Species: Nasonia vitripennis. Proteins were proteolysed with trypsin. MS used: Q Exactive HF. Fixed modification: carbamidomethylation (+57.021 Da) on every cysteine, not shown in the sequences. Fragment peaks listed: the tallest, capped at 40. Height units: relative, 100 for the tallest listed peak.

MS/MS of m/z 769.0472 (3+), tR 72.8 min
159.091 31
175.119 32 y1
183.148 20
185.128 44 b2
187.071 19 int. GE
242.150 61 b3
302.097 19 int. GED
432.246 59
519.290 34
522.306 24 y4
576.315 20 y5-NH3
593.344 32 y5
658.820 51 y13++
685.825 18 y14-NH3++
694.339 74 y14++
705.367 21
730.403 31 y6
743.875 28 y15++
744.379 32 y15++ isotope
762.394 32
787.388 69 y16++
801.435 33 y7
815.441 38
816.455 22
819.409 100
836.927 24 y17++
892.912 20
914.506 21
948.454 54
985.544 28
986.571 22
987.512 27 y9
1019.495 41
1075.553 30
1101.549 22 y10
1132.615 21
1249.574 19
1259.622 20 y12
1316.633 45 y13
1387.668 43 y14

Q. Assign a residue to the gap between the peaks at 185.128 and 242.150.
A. With a residue mass of 57.021, glycine (G) matches the gap of 57.022.

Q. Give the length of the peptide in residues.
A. The peptide is 23 residues long.

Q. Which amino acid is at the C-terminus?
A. It is arginine (R).

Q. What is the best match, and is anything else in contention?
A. ALGEDFVSVAGGTNGEAHAFLSR
P(correct): 0.99